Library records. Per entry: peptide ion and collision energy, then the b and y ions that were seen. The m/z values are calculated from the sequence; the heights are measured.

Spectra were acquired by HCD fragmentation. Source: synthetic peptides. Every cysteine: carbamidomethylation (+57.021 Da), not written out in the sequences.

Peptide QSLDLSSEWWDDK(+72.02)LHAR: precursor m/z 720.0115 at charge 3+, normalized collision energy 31
175.1190: 85 y1
192.1111: 20 y3++
216.0979: 25 b2
246.1561: 58 y2
329.1819: 29 b3
348.7112: 5 y5++
383.2150: 74 y3
406.2247: 12 y6++
463.7382: 13 y7++
496.2990: 37 y4
556.7778: 35 y8++
644.3250: 2 b6
649.8174: 35 y9++
696.4152: 23 y5
714.3387: 49 y10++
757.8548: 19 y11++
801.3708: 38 y12++
811.4421: 56 y6
857.9128: 6 y13++
915.4263: 5 y14++
926.4690: 100 y7
1112.5483: 83 y8
1298.6277: 27 y9
1427.6703: 2 y10
1514.7023: 3 y11
1601.7343: 8 y12

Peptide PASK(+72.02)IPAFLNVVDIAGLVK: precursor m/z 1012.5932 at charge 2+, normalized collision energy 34
147.1128: 9 y1
169.0972: 18 b2
256.1292: 17 b3
456.2453: 100 b4
487.3239: 7 y5
569.3293: 27 b5
600.4079: 14 y6
814.5033: 14 y8
1027.6146: 8 y10
1455.8569: 80 y14

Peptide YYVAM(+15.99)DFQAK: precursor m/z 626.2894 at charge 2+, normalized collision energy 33
147.1128: 66 y1
218.1499: 20 y2
327.1339: 100 b2
346.2085: 13 y3
413.6918: 6 y7++
426.2024: 9 b3
493.2769: 28 y4
497.2395: 4 b4
608.3038: 23 y5
755.3392: 32 y6
826.3763: 97 y7
906.3702: 8 b7
925.4448: 73 y8
1088.5081: 13 y9
1105.4659: 22 b9

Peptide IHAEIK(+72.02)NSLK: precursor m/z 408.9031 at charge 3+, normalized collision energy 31
147.1128: 100 y1
226.1186: 7 b4++
231.1396: 2 y4++
251.1503: 42 b2
260.1969: 15 y2
347.2289: 23 y3
382.7187: 3 b6++
439.7402: 3 b7++
451.2299: 53 b4
461.2718: 77 y4
483.2562: 3 b8++
556.3090: 9 y9++
564.3140: 22 b5
661.3879: 18 y5
764.4301: 4 b6
774.4720: 1 y6
878.4730: 1 b7

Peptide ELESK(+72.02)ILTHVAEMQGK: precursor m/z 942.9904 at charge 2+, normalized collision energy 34
147.1128: 20 y1
204.1343: 54 y2
243.1339: 38 b2
332.1928: 24 y3
372.1765: 21 b3
450.2238: 3 y8++
459.2086: 5 b4
463.2333: 43 y4
557.2897: 3 y10++
592.2759: 20 y5
659.3246: 23 b5
663.3130: 59 y6
713.8898: 5 y12++
757.4058: 20 y13++
762.3815: 39 y7
772.4087: 6 b6
821.9271: 14 y14++
878.4691: 7 y15++
885.4928: 4 b7
899.4404: 63 y8
1000.4880: 76 y9
1113.5721: 100 y10
1123.5994: 12 b9
1222.6677: 19 b10
1226.6561: 72 y11
1293.7048: 21 b11
1422.7474: 28 b12
1426.7722: 13 y12
1513.8043: 29 y13
1553.7880: 15 b13
1642.8469: 10 y14
1681.8466: 9 b14
1738.8680: 5 b15

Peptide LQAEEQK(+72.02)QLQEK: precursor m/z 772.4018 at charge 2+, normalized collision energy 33
147.1128: 100 y1
242.1499: 21 b2
276.1554: 5 y2
313.1870: 8 b3
442.2296: 4 b4
517.2980: 9 y4
645.3566: 9 y5
845.4727: 7 y6
1102.5739: 6 y8
1231.6165: 9 y9
1302.6536: 15 y10

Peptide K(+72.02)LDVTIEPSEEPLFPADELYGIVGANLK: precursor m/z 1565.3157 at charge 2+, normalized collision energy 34
147.1128: 14 y1
314.2074: 34 b2
429.2344: 100 b3
502.2984: 29 y5
629.3505: 19 b5
771.4723: 18 y8
934.5356: 16 y9
1176.6624: 18 y11
1459.7792: 50 y14

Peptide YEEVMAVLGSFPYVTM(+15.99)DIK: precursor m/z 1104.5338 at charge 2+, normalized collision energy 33
147.1128: 21 y1
260.1969: 22 y2
293.1132: 94 b2
375.2238: 14 y3
422.1558: 100 b3
521.2242: 40 b4
522.2592: 17 y4
623.3069: 58 y5
652.2647: 14 b5
722.3753: 24 y6
723.3018: 60 b6
822.3702: 11 b7
982.4914: 72 y8
1129.5598: 21 y9
1216.5918: 21 y10
1273.6133: 64 y11
1386.6974: 43 y12
1485.7657: 15 y13
1556.8029: 10 y14

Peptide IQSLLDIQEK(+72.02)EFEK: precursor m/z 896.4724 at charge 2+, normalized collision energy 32
147.1128: 30 y1
242.1499: 67 b2
276.1554: 30 y2
329.1819: 40 b3
423.2238: 9 y3
442.2660: 14 b4
552.2664: 100 y4
555.3501: 8 b5
620.8428: 7 b10++
670.3770: 2 b6
685.3641: 1 b11++
752.3825: 15 y5
881.4251: 15 y6
1009.4836: 24 y7
1040.5623: 2 b9
1122.5677: 16 y8
1237.5947: 24 y9
1350.6787: 22 y10
1550.7948: 31 y12

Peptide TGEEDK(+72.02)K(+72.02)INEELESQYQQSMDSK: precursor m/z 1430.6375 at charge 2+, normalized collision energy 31
147.1128: 14 y1
234.1448: 56 y2
288.1190: 6 b3
349.1718: 40 y3
417.1616: 7 b4
480.2122: 31 y4
532.1885: 22 b5
567.2443: 100 y5
695.3029: 42 y6
732.3046: 39 b6
823.3615: 34 y7
830.3834: 5 b13++
932.4207: 38 b7
986.4247: 76 y8
1019.4604: 10 b16++
1045.5048: 52 b8
1159.5477: 2 b9
1165.0469: 6 y18++
1201.5154: 67 y10
1287.0817: 7 y20++
1288.5903: 19 b10
1330.5580: 43 y11
1351.6029: 6 y21++
1380.1136: 6 y22++
1417.6329: 20 b11
1443.6421: 23 y12
1572.6846: 19 y13
1659.7595: 4 b13
1701.7272: 6 y14
1815.7701: 10 y15
1928.8542: 21 y16

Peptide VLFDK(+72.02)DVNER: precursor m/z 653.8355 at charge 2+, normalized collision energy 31
175.1190: 17 y1
213.1598: 65 b2
304.1616: 7 y2
360.2282: 2 b3
416.7116: 10 y6++
418.2045: 19 y3
474.2251: 9 y7++
475.2551: 2 b4
502.2584: 1 b8++
517.2729: 30 y4
547.7593: 16 y8++
604.3013: 6 y9++
632.2998: 47 y5
675.3712: 1 b5
790.3981: 1 b6
832.4159: 45 y6
889.4666: 1 b7
947.4429: 75 y7
1094.5112: 100 y8
1207.5953: 8 y9

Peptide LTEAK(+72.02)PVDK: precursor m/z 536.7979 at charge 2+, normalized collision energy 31
147.1128: 12 y1
215.1390: 43 b2
262.1397: 19 y2
329.6921: 2 y5++
344.1816: 2 b3
361.2082: 3 y3
365.2107: 2 y6++
415.2187: 3 b4
429.7320: 1 y7++
458.2609: 100 y4
480.2558: 8 y8++
658.3770: 26 y5
729.4141: 55 y6
858.4567: 82 y7
926.4829: 1 b8
959.5044: 35 y8

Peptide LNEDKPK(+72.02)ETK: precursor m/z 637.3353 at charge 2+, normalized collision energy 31
147.1128: 46 y1
228.1343: 59 b2
248.1605: 50 y2
337.6896: 1 y5++
357.1768: 13 b3
377.2031: 9 y3
401.7371: 1 y6++
459.2505: 5 y7++
472.2038: 21 b4
523.7719: 9 y8++
564.2826: 4 b9++
577.3192: 23 y4
580.7933: 69 y9++
600.2988: 9 b5
674.3719: 100 y5
802.4669: 25 y6
917.4938: 33 y7
1026.5103: 8 b8
1046.5364: 37 y8
1127.5579: 7 b9
1160.5793: 11 y9

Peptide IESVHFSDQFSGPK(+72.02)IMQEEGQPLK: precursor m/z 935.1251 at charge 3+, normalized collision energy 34
147.1128: 60 y1
243.1339: 14 b2
260.1969: 20 y2
330.1660: 8 b3
357.1845: 8 b6++
357.2496: 100 y3
542.3297: 21 y5
566.2933: 28 b5
671.3723: 23 y6
713.3617: 17 b6
735.3871: 14 y12++
800.3937: 26 b7
800.4149: 26 y7
807.4138: 8 y14++
915.4207: 26 b8
928.4734: 19 y8
938.4509: 15 b16++
1043.4792: 28 b9
1059.5139: 64 y9
1172.5980: 34 y10
1190.5476: 20 b10
1334.6012: 15 b12
1372.7141: 8 y11
1431.6539: 10 b13
1875.8945: 11 b16